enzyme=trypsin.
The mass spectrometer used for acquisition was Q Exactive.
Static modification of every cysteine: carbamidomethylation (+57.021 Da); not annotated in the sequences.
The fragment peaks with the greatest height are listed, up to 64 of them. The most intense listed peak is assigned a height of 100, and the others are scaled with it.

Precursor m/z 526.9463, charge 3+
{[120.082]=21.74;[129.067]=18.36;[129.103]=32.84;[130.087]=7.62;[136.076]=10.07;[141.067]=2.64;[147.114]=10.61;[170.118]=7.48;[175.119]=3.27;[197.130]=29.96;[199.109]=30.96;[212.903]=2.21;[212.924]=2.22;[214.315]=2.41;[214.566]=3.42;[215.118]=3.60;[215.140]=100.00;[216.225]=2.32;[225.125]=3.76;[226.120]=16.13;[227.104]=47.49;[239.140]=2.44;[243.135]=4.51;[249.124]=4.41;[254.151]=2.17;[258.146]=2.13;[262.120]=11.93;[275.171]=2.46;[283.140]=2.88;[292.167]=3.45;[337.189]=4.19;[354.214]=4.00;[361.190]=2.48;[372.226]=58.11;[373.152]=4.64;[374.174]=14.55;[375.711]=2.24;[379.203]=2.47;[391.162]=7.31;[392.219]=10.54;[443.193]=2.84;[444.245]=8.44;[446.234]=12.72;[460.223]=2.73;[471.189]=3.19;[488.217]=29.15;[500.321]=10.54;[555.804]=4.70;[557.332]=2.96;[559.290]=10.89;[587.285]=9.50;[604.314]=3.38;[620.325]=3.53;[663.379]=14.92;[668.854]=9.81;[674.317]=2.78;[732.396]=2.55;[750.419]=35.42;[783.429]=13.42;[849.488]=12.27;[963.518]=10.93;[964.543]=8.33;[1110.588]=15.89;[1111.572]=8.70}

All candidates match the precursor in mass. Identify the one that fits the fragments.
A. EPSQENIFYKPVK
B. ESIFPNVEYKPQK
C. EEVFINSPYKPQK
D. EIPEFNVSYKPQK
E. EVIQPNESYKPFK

The answer is D.

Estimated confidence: secure, 99%
Matched peaks:
- a2+, 215.140
- y3+, 372.226
- PE internal, 227.104
- y6+, 750.419
- y1-H2O+, 129.103
- PE-CO internal, 199.109
- PEFN internal, 488.217
- imm F, 120.082
- PQ internal, 226.120
- y9+, 1110.588
- y5+, 663.379
- PEF internal, 374.174
- y11+++, 446.234
- y7+, 849.488
- FN internal, 262.120
- y8+, 963.518
- y1+, 147.114
- y4+, 500.321
- imm Y, 136.076
- y11++, 668.854
- PEFNV internal, 587.285
- y1-NH3+, 130.087
- EFN internal, 391.162
- y9++, 555.804
- EFN-H2O internal, 373.152
- b2+, 243.135
- y3-H2O+, 354.214
- b2-H2O+, 225.125
- y10++, 620.325
- YK internal, 292.167
- b10++, 604.314
- PEFNVS internal, 674.317
- y6-H2O+, 732.396
- FNV internal, 361.190
- y2+, 275.171
- y6++, 375.711
- y2-NH3+, 258.146